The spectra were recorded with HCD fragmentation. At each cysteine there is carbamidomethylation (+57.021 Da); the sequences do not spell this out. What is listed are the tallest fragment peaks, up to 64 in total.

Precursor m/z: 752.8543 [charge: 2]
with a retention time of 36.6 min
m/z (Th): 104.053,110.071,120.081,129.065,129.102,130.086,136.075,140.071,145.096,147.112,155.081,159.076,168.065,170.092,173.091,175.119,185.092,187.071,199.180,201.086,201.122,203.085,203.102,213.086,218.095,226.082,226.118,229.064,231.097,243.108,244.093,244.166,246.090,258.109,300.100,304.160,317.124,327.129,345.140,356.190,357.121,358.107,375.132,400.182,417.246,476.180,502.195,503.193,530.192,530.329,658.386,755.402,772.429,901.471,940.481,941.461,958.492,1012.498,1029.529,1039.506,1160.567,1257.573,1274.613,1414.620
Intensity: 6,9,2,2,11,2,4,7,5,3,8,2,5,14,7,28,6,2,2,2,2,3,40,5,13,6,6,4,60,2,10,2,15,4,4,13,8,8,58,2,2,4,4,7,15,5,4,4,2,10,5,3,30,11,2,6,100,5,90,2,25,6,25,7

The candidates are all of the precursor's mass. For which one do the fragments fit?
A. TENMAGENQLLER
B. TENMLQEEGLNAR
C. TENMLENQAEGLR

TENMAGENQLLER, option A. b and y ions that find a matching peak: 14 for A, 7 for B and 7 for C.

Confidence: high, 99%
What each peak is:
958.492 → y8+
1029.529 → y9+
231.097 → b2+
345.140 → b3+
203.102 → a2+
772.429 → y6+
175.119 → y1+
1274.613 → y11+
1160.567 → y10+
246.090 → NM internal
417.246 → y3+
218.095 → NM-CO internal
304.160 → y2+
901.471 → y7+
530.329 → y4+
244.093 → EN internal
327.129 → b3-H2O+
226.082 → EN-H2O internal
104.053 → imm M
941.461 → y8-NH3+
476.180 → b4+
213.086 → b2-H2O+
1012.498 → y9-NH3+
658.386 → y5+
375.132 → ENM internal
258.109 → AGE internal
755.402 → y6-NH3+
203.085 → MA internal
243.108 → NQ internal
357.121 → ENM-H2O internal
940.481 → y8-H2O+
356.190 → NQL internal
530.192 → b5-NH3+
129.065 → AG internal
187.071 → GE internal
159.076 → GE-CO internal